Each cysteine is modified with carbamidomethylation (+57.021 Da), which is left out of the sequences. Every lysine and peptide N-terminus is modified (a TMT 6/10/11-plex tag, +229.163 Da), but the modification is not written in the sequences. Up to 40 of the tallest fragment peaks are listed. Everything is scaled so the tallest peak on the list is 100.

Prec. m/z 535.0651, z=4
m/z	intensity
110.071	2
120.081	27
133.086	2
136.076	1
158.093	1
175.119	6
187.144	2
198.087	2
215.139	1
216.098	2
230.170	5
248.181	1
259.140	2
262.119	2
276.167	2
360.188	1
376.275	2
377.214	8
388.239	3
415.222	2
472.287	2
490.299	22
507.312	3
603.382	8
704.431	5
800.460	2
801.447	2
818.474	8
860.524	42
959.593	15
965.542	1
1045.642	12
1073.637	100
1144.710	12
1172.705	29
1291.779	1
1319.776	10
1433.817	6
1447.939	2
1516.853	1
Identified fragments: [(175.119, "y1 +R"), (276.167, "y2 +T"), (377.214, "y3 +T"), (490.299, "y4 +L"), (603.382, "y5 +I"), (704.431, "y6 +T"), (818.474, "y7 +N"), (965.542, "y8 +F"), (860.524, "b4"), (959.593, "b5 +V"), (1073.637, "b6 +N"), (1172.705, "b7 +V"), (1319.776, "b8 +F"), (1433.817, "b9 +N"), (158.093, "y1-17"), (259.140, "y2-17"), (360.188, "y3-17"), (472.287, "y4-18"), (800.460, "y7-18"), (801.447, "y7-17"), (1516.853, "b10-18"), (1045.642, "a6"), (1144.710, "a7"), (1291.779, "a8"), (187.144, "internal TI-28"), (198.087, "internal NT-18"), (215.139, "internal TI"), (216.098, "internal NT"), (262.119, "internal FN"), (120.081, "immonium F"), (230.170, "whole tag")]
Proposed sequence: KGTDVNVFNTILTTR (99%)
PTMs: only the fixed ones
Elemental formula: C89[13C]8H163N23[15N]2O28
Precursor error: +0.2 ppm
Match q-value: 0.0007
Source protein: Annexin A1 (ANXA1, P04083)
Protein positions: 214-228
Order not shown by the fragments: K1-D4

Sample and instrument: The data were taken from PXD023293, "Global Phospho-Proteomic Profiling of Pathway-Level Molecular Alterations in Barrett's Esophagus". organism=Homo sapiens. Recorded for this sample: material: esophageal biopsy; multiplexed: Barrett's esophagus, paired adjacent normal and non-Barrett's control biopsies. Cleaved with trypsin. The instrument in this experiment was Q Exactive HF-X. Multiply charged fragments may be listed at their singly charged m/z, since the data were charge-deconvoluted.